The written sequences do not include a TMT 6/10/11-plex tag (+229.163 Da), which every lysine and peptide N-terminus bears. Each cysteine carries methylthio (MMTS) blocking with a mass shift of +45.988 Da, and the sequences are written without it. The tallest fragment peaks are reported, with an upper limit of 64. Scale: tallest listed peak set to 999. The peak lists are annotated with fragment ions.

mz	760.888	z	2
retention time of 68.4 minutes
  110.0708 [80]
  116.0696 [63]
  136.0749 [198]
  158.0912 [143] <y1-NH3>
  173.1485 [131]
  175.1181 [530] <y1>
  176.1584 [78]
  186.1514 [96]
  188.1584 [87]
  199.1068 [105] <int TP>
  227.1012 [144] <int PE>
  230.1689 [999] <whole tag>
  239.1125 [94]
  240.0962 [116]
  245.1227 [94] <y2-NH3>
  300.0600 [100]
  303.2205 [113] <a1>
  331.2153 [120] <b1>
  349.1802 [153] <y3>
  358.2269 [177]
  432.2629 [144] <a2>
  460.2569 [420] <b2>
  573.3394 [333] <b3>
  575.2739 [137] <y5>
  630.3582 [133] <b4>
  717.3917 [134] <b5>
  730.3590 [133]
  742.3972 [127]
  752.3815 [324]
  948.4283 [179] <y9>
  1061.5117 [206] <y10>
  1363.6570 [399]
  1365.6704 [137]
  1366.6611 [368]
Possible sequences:
1) TELGSQTPESSR | secure
Chemical formula: C59[13C]4H106N17[15N]O25
Theoretical neutral mass: 1519.7681 Da
Explained intensity: 60%
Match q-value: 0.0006
Observed mass: 1519.761 Da
Stretches of unproven order: Q6-T7, P8-E9

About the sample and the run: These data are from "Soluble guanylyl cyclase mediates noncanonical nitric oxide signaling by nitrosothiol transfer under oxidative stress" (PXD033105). The study covers Mus musculus and Rattus norvegicus. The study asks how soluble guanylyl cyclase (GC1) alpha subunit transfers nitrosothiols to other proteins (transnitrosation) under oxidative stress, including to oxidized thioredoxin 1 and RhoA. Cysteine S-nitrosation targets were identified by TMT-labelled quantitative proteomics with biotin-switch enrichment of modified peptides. Digestion enzyme: trypsin. The experiment used Q Exactive HF as its mass spectrometer.